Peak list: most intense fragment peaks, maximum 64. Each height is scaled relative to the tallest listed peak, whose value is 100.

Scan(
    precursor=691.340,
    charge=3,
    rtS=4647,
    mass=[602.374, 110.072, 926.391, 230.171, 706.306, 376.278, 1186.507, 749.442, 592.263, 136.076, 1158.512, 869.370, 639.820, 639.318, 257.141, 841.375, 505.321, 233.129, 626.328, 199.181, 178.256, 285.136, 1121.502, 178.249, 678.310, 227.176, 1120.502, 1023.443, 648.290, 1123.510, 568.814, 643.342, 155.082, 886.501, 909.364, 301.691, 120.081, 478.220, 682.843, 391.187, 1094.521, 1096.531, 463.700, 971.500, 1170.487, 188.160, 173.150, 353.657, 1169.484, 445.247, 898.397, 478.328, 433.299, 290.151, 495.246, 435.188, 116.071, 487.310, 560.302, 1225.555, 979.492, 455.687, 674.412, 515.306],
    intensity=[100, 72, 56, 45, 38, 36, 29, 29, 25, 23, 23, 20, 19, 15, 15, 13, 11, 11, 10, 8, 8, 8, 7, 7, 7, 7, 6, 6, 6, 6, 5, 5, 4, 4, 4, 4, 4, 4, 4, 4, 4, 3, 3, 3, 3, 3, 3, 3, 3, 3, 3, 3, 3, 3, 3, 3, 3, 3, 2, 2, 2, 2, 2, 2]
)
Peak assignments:
376.278 → y1 +K[TMT6plex]
505.321 → y2 +E
602.374 → y3 +P
301.691 → y3++
749.442 → y4 +F
886.501 → y5 +H
592.263 → b3 +[TMT6plex]-C[Carbamidomethyl]SN[Deamidated]
706.306 → b4 +N
869.370 → b5 +Y
926.391 → b6 +G
1023.443 → b7 +P
1186.507 → b8 +Y
487.310 → y2-H2O
909.364 → b6-NH3
1169.484 → b8-NH3
678.310 → a4
841.375 → a5
898.397 → a6
1158.512 → a8
155.082 → internal-GP
257.141 → internal-HF-CO
285.136 → internal-HF
110.072 → imm(H)
120.081 → imm(F)
136.076 → imm(Y)
230.171 → cleaved tag
1170.487 → b8-NH3 isotope
Sequence: [TMT6plex]-C[Carbamidomethyl]SN[Deamidated]NYGPYHFPEK[TMT6plex]
Estimated confidence: 70%
Observed mass: 2070.998 Da

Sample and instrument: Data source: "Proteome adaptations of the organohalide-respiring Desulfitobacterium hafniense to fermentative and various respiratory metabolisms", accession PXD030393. Taxon: Desulfitobacterium hafniense DCB-2. Sample details: strain: DCB-2; material: cells; extract: OFF-Gel peptide fraction; fraction: 05. Digestion: trypsin. For these measurements the instrument was Orbitrap Fusion Lumos and fragmentation was done by HCD.